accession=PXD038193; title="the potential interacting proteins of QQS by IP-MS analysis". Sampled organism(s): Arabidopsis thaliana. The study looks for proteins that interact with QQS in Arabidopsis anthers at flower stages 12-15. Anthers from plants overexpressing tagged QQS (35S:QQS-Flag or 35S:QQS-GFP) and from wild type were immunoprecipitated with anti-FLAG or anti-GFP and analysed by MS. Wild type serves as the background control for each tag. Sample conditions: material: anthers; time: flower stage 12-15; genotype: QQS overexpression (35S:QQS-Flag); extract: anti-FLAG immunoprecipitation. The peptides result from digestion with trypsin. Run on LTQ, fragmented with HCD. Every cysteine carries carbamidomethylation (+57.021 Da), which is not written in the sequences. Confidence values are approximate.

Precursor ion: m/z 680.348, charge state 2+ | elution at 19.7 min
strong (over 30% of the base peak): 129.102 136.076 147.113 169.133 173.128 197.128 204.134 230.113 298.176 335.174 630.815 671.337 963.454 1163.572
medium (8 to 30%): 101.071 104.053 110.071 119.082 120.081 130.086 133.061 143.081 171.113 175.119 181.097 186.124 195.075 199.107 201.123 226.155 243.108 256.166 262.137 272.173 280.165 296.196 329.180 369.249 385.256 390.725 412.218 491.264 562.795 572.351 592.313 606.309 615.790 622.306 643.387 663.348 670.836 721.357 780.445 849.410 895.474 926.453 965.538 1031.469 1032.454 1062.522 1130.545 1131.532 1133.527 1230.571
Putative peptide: VPTVNQETGVMGK
P(correct): 99%
Competing matches: none
Calculated mass: 1358.6864 Da
Explained intensity: 57%
Measured neutral mass: 1358.681 Da
Identified fragments: 147.113: y1; 204.134: y2; 335.174: y3; 491.264: y5; 592.313: y6; 721.357: y7; 849.410: y8; 963.454: y9; 1062.522: y10; 1163.572: y11; 630.815: y12^2+; 197.128: b2; 298.176: b3; 926.453: b9; 129.102: y1-H2O; 130.086: y1-NH3; 186.124: y2-H2O; 622.306: y12-NH3^2+; 280.165: b3-H2O; 169.133: a2; 171.113: int. PT-CO; 173.128: int. TV-CO; 181.097: int. PT-H2O; 199.107: int. PT; 201.123: int. TV; 243.108: int. NQ; 412.218: int. PTVN; 101.071: imm. Q; 104.053: imm. M